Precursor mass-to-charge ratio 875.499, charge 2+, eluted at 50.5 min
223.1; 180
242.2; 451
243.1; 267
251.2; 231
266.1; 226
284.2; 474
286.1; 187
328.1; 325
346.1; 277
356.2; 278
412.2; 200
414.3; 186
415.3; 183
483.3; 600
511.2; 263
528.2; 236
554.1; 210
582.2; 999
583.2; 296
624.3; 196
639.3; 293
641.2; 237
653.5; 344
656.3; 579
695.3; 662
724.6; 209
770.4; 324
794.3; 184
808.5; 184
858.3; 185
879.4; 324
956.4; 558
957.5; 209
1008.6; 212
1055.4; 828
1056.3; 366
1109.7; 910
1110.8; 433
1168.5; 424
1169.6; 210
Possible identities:
  TALQNITEALIVAQHK (0.99)
Mods: none | Calculated monoisotopic mass: 1748.9785 Da | Share of listed intensity explained: 62% | Bond coverage: 12 of 15 | Protein: Probable amino-acid import ATP-binding protein YxeO (yxeO, P54954) | Protein's organism: Bacillus subtilis | Neutral mass: 1748.983 Da | Order not shown by the fragments: T1-L3, H15-K16
Interpreted peaks:
m/z 582.2: y(5)
m/z 1109.7: y(10)
m/z 1055.4: b(10)
m/z 695.3: y(6)
m/z 483.3: y(4)
m/z 284.2: y(2)
m/z 1110.8: y(10)+i
m/z 1168.5: b(11)
m/z 1056.3: b(10)+i
m/z 879.4: y(8)
m/z 583.2: y(5)+i
m/z 511.2: b(5)-NH3
m/z 641.2: b(6)
m/z 528.2: b(5)
m/z 266.1: y(2)-H2O
m/z 1008.6: y(9)
m/z 1169.6: b(11)+i
m/z 412.2: y(3)
m/z 624.3: b(6)-NH3
m/z 286.1: b(3)
m/z 414.3: b(4)
m/z 808.5: y(7)

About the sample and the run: The origin of the sample is Bacillus subtilis subsp. subtilis NCIB 3610 = ATCC 6051 = DSM 10. Proteins were cut into peptides with trypsin. The spectra were recorded with HCD fragmentation. Low-resolution MS/MS; allow 0.5 m/z on fragment masses.